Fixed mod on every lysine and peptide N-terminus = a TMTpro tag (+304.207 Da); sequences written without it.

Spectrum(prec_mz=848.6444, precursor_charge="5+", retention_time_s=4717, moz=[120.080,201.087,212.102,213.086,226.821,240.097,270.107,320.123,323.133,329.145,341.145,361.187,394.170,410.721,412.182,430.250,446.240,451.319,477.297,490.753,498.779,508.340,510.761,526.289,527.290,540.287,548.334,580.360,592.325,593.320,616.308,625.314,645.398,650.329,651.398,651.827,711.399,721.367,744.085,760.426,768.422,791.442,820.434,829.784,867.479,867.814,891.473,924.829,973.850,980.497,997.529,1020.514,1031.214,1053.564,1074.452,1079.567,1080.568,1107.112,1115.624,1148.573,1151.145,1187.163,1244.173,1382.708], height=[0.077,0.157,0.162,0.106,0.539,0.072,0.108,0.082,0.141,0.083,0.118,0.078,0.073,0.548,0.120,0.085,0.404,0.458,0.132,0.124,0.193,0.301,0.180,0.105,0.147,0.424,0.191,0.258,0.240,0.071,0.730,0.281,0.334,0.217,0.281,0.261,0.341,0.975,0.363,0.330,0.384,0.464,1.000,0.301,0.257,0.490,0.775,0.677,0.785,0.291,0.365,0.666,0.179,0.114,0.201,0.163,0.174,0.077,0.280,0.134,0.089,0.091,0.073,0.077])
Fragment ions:
ion	m/z
y(1)	451.319
y(2)	508.340
y(3)	645.398
y(4)	760.426
y(5)^2+	430.250
y(6)^2+	498.779
y(7)	1053.564
y(7)^2+	527.290
y(18)^2+	1115.624
y(18)^3+	744.085
y(19)^2+	1151.145
y(20)^3+	791.442
y(21)^2+	1244.173
y(21)^3+	829.784
y(22)^3+	867.479
y(24)^3+	924.829
y(25)^3+	973.850
y(26)^3+	997.529
y(27)^3+	1031.214
b(2)	477.297
b(3)	592.325
b(4)	721.367
b(5)	820.434
b(6)	891.473
b(7)	1020.514
b(8)	1148.573
y(18)-NH3^2+	1107.112
internal AE	201.087
internal FGD	320.123
internal AEQ	329.145
F immonium	120.080
y(22)^3+ isotope	867.814
Proposed sequence: TADEVAEQTAFGDLDAAPVTRPPVVTVMGHVDHGK
Certainty: 99%
PTMs: only the fixed ones
Formula: C173[13C]14H298N46[15N]4O59S
Monoisotopic mass: 4238.1927 Da
Precursor mass error: -1.7 ppm
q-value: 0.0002
From protein: Translation initiation factor IF-2 (infB, Q6MMS6)
Residues: 450-484
Species: Bdellovibrio bacteriovorus
Observed mass: 4238.186 Da
Order taken from the database: T1-A2, G12-D13, P18-M28

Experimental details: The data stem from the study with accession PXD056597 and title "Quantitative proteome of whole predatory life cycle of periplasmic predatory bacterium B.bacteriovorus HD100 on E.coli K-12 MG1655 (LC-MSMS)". Material from Bdellovibrio bacteriovorus HD100 was analysed. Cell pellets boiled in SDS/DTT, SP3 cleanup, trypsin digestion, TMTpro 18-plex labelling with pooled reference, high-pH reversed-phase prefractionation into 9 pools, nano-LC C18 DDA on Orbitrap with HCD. Experimental condition: strain: HD100 and K-12 MG1655; material: cell pellet; genotype: wild type; medium: Ca/HEPES buffer. Protein cleavage by trypsin. Run on Orbitrap Fusion Lumos.